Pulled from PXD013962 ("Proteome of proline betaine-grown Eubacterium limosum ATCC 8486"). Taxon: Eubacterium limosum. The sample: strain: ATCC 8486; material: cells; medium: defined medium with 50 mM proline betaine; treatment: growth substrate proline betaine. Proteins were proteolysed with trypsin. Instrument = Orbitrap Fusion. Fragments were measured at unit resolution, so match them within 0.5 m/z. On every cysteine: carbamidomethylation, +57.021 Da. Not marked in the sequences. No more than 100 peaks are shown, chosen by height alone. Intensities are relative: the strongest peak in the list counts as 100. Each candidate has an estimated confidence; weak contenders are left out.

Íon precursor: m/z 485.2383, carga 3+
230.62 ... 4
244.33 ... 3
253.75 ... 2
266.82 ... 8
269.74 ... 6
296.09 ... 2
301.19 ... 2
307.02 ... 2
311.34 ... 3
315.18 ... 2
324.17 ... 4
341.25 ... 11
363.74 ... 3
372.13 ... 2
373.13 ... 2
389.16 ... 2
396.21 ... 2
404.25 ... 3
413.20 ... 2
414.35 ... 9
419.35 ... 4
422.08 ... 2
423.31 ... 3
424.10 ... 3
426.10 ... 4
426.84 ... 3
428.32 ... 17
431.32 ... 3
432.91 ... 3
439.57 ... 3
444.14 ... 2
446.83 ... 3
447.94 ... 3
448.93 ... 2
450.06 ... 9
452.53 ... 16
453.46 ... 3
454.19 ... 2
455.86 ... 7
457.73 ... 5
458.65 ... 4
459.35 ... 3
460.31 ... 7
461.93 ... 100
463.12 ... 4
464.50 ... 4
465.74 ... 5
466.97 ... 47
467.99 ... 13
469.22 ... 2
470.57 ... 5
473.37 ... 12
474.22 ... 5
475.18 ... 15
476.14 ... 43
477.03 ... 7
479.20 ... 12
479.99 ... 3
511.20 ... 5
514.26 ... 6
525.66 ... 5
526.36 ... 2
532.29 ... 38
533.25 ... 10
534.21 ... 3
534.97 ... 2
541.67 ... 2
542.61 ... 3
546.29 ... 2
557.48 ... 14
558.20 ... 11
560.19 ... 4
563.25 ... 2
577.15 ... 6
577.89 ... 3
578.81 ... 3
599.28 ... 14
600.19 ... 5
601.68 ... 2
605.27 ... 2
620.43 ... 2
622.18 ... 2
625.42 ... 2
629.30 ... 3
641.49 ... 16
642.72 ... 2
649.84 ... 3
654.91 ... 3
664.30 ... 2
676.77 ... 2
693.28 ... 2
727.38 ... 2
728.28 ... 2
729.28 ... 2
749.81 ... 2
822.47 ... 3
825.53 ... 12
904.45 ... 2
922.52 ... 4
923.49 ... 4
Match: KTAACPPEEEPPK [0.98]
Molecular formula: C62H100N16O22S | Theoretical neutral mass: 1452.6919 Da | Explained intensity: 35% | Backbone bonds with an ion: 5 of 12 | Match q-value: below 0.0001 | Species: Eubacterium limosum | Order taken from the database: K1-C5, P7-E8, P12-K13
Fragment assignments: y_2 (244.33), y_3 (341.25), y_5 (599.28), y_7 (825.53), y_8 (922.52), y_8^2 (461.93), b_5 (532.29), b_5^2 (266.82), b_6 (629.30), b_8^2 (428.32), b_10^2 (557.48), b_5 iso1 (533.25), y_5 iso1 (600.19)